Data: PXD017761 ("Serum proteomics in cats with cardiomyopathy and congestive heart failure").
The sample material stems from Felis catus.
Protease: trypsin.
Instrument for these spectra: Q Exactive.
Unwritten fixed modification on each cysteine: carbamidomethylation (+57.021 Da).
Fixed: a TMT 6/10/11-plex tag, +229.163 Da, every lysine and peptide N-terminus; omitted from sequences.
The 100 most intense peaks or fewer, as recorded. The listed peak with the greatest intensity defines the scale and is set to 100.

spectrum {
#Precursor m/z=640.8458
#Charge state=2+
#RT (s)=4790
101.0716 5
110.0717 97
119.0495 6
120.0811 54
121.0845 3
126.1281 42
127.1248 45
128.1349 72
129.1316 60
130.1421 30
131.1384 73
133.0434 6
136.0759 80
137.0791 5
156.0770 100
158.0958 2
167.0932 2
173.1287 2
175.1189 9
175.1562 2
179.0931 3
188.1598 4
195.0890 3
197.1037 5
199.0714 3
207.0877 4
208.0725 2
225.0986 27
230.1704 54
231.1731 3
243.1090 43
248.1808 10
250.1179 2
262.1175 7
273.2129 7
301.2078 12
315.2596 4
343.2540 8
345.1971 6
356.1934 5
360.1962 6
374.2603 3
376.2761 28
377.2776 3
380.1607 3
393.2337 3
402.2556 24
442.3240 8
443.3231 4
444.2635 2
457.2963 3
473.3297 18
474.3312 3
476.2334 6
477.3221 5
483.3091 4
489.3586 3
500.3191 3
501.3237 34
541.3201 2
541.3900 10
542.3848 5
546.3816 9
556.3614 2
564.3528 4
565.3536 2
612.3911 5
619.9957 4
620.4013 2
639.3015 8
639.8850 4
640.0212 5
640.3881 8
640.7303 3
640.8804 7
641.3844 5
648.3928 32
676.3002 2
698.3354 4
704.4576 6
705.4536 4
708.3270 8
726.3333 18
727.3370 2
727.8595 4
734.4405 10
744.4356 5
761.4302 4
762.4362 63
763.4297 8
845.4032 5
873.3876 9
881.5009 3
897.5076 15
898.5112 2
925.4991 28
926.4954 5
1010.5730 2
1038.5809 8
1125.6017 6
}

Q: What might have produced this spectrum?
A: ATVFNYLSH (confidence 99%)

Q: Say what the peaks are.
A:
- y1, 156.0770
- y2, 243.1090
- y3, 356.1934
- b1, 301.2078
- b2, 402.2556
- b3, 501.3237
- b4, 648.3928
- b5, 762.4362
- b6, 925.4991
- b7, 1038.5809
- y2-18, 225.0986
- b3-18, 483.3091
- a1, 273.2129
- a2, 374.2603
- a3, 473.3297
- a4, 620.4013
- a5, 734.4405
- a6, 897.5076
- int FN, 262.1175
- imm H, 110.0717
- imm F, 120.0811
- imm Y, 136.0759
- cleaved tag, 230.1704
- tag reporter, 126.1281
- tag reporter, 127.1248
- tag reporter, 128.1349
- tag reporter, 129.1316
- tag reporter, 130.1421
- tag reporter, 131.1384
- imm F isotope, 121.0845
- imm Y isotope, 137.0791
- cleaved tag isotope, 231.1731
- a3 isotope, 474.3312
- a6 isotope, 898.5112
- b6 isotope, 926.4954